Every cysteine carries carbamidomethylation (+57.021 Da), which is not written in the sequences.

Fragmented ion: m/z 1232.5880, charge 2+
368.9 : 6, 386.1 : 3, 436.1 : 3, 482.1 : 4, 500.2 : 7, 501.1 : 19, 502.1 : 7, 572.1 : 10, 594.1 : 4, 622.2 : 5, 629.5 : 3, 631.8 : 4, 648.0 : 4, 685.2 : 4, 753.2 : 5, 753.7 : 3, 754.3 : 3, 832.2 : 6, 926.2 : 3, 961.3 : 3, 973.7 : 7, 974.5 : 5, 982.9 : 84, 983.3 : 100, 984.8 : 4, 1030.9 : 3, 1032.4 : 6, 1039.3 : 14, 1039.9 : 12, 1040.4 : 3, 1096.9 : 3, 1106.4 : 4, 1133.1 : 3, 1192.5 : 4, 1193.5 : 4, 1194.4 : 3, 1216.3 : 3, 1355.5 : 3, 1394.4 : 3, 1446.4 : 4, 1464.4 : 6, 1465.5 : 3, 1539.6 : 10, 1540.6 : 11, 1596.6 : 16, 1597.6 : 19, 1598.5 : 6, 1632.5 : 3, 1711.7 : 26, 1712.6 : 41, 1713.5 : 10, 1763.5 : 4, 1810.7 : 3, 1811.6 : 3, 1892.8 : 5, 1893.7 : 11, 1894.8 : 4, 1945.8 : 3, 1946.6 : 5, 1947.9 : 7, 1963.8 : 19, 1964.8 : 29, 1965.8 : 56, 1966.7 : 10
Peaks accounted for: 501.1 -> y4 | 572.1 -> y5 +A | 685.2 -> y6 +L | 832.2 -> y7 +F | 961.3 -> y8 +E | 1032.4 -> y9 +A | 1192.5 -> y10 +C | 1355.5 -> y11 +Y | 1539.6 -> y13 +PS | 1596.6 -> y14 +G | 1711.7 -> y15 +D | 1810.7 -> y16 +V | 1964.8 -> y18 +PG | 983.3 -> y18 2+ | 1039.3 -> y19 2+ +I | 1096.9 -> y20 2+ +D | 500.2 -> b5 | 753.2 -> b8 +PGV | 1632.5 -> b16 | 1892.8 -> b18 +FL | 1963.8 -> b19 +A | 386.1 -> y3-H2O | 482.1 -> b5-H2O | 1945.8 -> b19-H2O | 502.1 -> y4 isotope | 1193.5 -> y10 isotope | 1540.6 -> y13 isotope | 1597.6 -> y14 isotope | 1811.6 -> y16 isotope
Peptide call: TVADIPGVDGPSYCAEFLAPEQK, probability 99%
Chemical formula: C109H166N26O37S; Monoisotopic mass: 2463.1628 Da; Mass error: -0.5 ppm; Matched intensity: 51%; Backbone bonds with an ion: 15 of 22; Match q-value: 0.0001

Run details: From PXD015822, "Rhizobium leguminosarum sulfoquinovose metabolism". Material from Rhizobium cf. leguminosarum was analysed. Recorded for this sample: material: whole cell lysate; treatment: sulfoquinovose. Protease for the digest: trypsin. Mass spectrometer: LTQ Orbitrap Elite. Fragmentation method: CID. Fragment m/z values are accurate only to about 0.5.